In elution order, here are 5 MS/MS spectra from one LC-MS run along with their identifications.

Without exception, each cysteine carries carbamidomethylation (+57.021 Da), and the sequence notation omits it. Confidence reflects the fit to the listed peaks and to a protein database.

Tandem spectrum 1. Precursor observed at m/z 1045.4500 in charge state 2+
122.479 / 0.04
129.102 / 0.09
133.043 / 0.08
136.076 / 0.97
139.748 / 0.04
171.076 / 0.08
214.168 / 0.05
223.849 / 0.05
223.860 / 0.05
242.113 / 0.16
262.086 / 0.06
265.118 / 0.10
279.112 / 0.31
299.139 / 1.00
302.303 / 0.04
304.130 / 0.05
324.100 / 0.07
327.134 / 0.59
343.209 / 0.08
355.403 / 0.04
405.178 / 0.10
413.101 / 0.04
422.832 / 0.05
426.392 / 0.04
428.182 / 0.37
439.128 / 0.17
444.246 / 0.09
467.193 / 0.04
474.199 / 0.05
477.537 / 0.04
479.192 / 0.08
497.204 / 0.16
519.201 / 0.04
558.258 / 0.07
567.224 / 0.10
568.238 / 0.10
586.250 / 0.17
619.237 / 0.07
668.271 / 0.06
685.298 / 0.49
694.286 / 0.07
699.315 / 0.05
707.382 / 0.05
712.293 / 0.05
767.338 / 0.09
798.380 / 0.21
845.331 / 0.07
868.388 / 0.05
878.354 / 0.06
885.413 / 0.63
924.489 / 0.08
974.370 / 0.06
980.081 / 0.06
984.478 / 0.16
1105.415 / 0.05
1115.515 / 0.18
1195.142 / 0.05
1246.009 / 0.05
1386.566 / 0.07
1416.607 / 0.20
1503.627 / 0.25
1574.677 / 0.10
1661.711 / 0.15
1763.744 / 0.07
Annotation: {"133.043": "imm C(cam)", "136.076": "imm Y", "262.086": "y2-18", "265.118": "int(YT)", "299.139": "a2", "324.100": "int(YC)", "327.134": "b2", "428.182": "b3", "439.128": "int(DYC)", "444.246": "int(SLKD)", "497.204": "b4-18", "558.258": "a5", "567.224": "int(KDYC)", "568.238": "b5-18", "586.250": "b5", "668.271": "y5-18", "712.293": "b7-18", "845.331": "b8", "868.388": "y7-18", "974.370": "b9", "1105.415": "b10", "1763.744": "y16"}
Suggested sequence: YYTSASGDEMVSLKDYCT, 0.90

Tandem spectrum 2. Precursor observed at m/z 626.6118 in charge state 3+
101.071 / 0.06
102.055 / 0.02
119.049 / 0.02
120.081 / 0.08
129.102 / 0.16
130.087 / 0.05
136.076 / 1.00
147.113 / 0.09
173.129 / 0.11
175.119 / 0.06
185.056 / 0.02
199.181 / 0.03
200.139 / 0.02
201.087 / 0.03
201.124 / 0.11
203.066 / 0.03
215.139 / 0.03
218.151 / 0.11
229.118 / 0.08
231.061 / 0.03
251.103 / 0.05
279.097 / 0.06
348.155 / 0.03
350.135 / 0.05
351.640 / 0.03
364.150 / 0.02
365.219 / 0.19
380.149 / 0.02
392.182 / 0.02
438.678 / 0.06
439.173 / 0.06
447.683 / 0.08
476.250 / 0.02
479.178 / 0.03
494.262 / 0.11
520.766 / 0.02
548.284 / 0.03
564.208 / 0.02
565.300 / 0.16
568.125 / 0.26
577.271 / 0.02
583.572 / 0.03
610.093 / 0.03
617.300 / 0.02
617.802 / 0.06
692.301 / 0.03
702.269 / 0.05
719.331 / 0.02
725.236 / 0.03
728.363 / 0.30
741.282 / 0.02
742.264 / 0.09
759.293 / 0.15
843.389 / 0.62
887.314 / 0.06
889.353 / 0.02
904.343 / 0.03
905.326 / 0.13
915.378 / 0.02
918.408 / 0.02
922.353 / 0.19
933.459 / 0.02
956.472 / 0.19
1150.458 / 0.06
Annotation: {"102.055": "imm E", "120.081": "imm F", "129.102": "y1-18", "130.087": "y1-17", "136.076": "imm Y", "147.113": "y1", "200.139": "y2-18", "201.087": "int(AE)", "201.124": "y2-17", "203.066": "a2", "218.151": "y2", "229.118": "int(ID)", "231.061": "b2", "251.103": "int(DY-28)", "279.097": "int(DY)", "348.155": "int(AEF)", "350.135": "int(DYA)", "351.640": "b6^2+", "364.150": "int(YAE)", "365.219": "y3", "380.149": "b7^2+", "392.182": "int(YID)", "476.250": "y4-18", "479.178": "int(DYAE)", "494.262": "y4", "565.300": "y5", "702.269": "b6", "728.363": "y6", "741.282": "b7-18", "742.264": "b7-17", "759.293": "b7", "843.389": "y7", "904.343": "b8-18", "905.326": "b8-17", "922.353": "b8", "956.472": "y8", "1150.458": "b10"}
Suggested sequence: DDKNNDGYIDYAEFAK, 0.99

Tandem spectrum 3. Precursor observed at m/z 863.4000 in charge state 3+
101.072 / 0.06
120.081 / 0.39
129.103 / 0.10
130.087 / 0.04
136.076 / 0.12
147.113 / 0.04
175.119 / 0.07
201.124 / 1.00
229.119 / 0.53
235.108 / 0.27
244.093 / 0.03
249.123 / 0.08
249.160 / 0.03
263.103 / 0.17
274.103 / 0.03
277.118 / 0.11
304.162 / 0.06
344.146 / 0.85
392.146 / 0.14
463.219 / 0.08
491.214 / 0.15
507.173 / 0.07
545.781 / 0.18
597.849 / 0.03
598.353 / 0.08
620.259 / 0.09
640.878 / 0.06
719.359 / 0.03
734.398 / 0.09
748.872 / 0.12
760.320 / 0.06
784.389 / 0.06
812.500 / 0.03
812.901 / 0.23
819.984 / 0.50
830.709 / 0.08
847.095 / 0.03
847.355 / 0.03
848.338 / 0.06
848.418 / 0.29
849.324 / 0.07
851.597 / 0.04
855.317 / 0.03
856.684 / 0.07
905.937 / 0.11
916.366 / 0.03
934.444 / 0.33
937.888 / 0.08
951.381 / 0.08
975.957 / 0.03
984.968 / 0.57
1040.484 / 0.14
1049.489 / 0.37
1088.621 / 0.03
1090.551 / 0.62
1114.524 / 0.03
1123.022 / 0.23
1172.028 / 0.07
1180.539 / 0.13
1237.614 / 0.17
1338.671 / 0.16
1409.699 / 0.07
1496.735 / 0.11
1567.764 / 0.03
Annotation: {"101.072": "imm Q", "120.081": "imm F", "129.103": "y1-18", "130.087": "y1-17", "147.113": "y1", "201.124": "a2", "229.119": "b2", "235.108": "int(DF-28)", "244.093": "int(GDA)", "249.123": "int(TF)", "263.103": "int(DF)", "274.103": "int(TGD)", "277.118": "int(FE)", "344.146": "b3", "392.146": "int(DFE)", "463.219": "a4", "491.214": "b4", "507.173": "int(MQCS)", "545.781": "y9^2+", "620.259": "b5", "734.398": "y6", "748.872": "y13^2+", "760.320": "b7-18", "784.389": "y14^2+", "812.901": "y15^2+", "848.418": "y16^2+", "905.937": "y17^2+", "934.444": "y18^2+", "975.957": "y19-18^2+", "984.968": "y19^2+", "1040.484": "y20-18^2+", "1049.489": "y20^2+", "1090.551": "y9", "1123.022": "y21^2+", "1172.028": "y22-17^2+", "1180.539": "y22^2+", "1237.614": "y10", "1338.671": "y11", "1409.699": "y12", "1496.735": "y13", "1567.764": "y14"}
Suggested sequence: DLDFETGDAGASATFPMQCSALRK, 0.99

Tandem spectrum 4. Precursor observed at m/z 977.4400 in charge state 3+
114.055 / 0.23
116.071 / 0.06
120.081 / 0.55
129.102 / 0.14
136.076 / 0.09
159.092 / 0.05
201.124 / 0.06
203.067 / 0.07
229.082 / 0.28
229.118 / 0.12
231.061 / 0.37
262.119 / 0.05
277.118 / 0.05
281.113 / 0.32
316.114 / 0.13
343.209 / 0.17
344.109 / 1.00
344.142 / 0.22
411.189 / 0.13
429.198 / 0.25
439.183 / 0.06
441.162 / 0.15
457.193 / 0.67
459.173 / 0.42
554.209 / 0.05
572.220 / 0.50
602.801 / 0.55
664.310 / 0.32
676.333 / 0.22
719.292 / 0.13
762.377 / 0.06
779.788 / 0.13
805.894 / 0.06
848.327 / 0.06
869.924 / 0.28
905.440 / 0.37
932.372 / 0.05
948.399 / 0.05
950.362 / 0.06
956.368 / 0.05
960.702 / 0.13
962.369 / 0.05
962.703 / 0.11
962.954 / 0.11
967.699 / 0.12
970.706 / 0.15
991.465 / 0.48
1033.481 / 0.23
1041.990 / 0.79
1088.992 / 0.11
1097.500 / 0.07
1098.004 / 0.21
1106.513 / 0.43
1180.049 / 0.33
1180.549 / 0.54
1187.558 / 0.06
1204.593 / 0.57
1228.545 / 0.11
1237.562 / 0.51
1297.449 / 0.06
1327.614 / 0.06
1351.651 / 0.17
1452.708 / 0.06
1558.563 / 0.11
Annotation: {"114.055": "b1", "120.081": "imm F", "201.124": "int(DL-28)", "203.067": "int(DD-28)", "229.082": "b2", "229.118": "int(DL)", "231.061": "int(DD)", "277.118": "int(FE)", "316.114": "a3", "344.109": "b3", "429.198": "a4", "439.183": "b4-18", "457.193": "b4", "459.173": "int(DDLD)", "554.209": "b5-18", "572.220": "b5", "602.801": "y10^2+", "676.333": "y11^2+", "719.292": "b6", "762.377": "y13^2+", "805.894": "y14^2+", "848.327": "b7", "869.924": "y16^2+", "905.440": "y17^2+", "962.954": "y18^2+", "991.465": "y19^2+", "1033.481": "y20-17^2+", "1041.990": "y20^2+", "1097.500": "y21-18^2+", "1098.004": "y21-17^2+", "1106.513": "y21^2+", "1180.049": "y22^2+", "1180.549": "y22^2+ M+1", "1187.558": "y10-17", "1204.593": "y10", "1228.545": "y23-18^2+", "1237.562": "y23^2+", "1351.651": "y11", "1452.708": "y12"}
Suggested sequence: (ac)-ADDLDFETGDAGASATFPMQCSALRKN, 0.99

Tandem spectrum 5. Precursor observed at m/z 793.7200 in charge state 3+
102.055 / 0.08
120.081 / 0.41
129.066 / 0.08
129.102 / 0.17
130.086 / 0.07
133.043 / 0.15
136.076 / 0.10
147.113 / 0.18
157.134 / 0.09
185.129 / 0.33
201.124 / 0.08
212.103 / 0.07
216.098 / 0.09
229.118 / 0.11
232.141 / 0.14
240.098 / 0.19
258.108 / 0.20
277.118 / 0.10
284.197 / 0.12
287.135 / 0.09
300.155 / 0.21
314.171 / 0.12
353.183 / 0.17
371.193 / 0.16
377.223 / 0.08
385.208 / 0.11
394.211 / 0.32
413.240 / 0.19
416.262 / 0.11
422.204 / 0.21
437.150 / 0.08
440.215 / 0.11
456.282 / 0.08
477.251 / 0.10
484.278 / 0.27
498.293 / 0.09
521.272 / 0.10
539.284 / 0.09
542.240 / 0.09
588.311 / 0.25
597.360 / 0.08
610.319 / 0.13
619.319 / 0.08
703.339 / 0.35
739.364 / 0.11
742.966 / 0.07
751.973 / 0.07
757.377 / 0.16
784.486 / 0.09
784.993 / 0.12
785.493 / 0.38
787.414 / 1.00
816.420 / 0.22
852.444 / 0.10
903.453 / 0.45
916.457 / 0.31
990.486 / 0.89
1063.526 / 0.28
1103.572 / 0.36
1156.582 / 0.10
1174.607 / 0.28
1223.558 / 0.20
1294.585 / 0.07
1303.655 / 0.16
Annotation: {"102.055": "a1", "120.081": "imm F", "129.102": "y1-18", "130.086": "y1-17", "133.043": "imm C(cam)", "147.113": "y1", "240.098": "b2-18", "258.108": "b2", "287.135": "int(TNA)", "300.155": "int(VAE)", "314.171": "int(AEI)", "353.183": "b3-18", "371.193": "b3", "377.223": "y3", "394.211": "y7^2+", "413.240": "int(VAEI)", "437.150": "int(CFE)", "440.215": "b4-18", "539.284": "b5-18", "542.240": "int(PANQM)", "610.319": "b6-18", "619.319": "y5", "739.364": "b7-18", "757.377": "b7", "787.414": "y7", "852.444": "b8-18", "916.457": "y8", "1063.526": "y9", "1156.582": "b11", "1223.558": "y10", "1294.585": "y11"}
Suggested sequence: EQLSVAEITNACFEPANQMVK, 0.99

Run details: The sample originates from Homo sapiens. Recorded for this sample: strain: K562; material: cytoplasmic fraction; extract: total protein; method: nanoLC-MS/MS Q Exactive Plus, data-dependent. Fragmented by HCD.